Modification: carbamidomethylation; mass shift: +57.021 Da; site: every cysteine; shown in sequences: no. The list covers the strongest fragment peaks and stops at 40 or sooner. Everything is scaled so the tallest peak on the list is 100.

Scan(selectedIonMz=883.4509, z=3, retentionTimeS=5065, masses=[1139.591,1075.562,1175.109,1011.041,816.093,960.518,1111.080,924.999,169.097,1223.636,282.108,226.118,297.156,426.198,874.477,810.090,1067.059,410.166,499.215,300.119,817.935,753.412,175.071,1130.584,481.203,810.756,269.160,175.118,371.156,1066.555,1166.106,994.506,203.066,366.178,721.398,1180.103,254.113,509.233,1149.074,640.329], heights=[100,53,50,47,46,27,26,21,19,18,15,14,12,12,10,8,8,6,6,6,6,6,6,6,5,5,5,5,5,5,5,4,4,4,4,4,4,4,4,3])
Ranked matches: {"DSPAGAETATLELLRESWTGLFQR": "almost certain"}
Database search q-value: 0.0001
Protein match: Phagocyte signaling-impaired protein (psidin, Q9VDQ7)
Taxon: Drosophila melanogaster
Observed mass: 2647.331 Da
Stretches of unproven order: D1-S2, R15-E16, S17-W18, T19-Q23
Peaks accounted for: 175.118: y1, 721.398: y6, 994.506: y8, 640.329: y10^2, 753.412: y12^2, 817.935: y13^2, 874.477: y14^2, 924.999: y15^2, 960.518: y16^2, 1011.041: y17^2, 1075.562: y18^2, 1111.080: y19^2, 1139.591: y20^2, 1175.109: y21^2, 1223.636: y22^2, 816.093: y22^3, 203.066: b2, 300.119: b3, 371.156: b4, 499.215: b6, 1066.555: y18-18^2, 1067.059: y18-17^2, 1130.584: y20-18^2, 1166.106: y21-18^2, 282.108: b3-18, 410.166: b5-18, 481.203: b6-18, 175.071: a2, 169.097: PA internal, 226.118: PAG internal, 297.156: PAGA internal, 426.198: PAGAE internal

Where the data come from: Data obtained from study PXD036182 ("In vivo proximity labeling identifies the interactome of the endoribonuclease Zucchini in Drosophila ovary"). The sample was sourced from Drosophila melanogaster. Sample conditions: material: ovary; genotype: transgenic Zucchini-TurboID; treatment: bait: Zucchini-TurboID; extract: streptavidin-enriched biotinylated peptides. The protease used was trypsin. Acquisition details: instrument Orbitrap Eclipse, fragmentation HCD.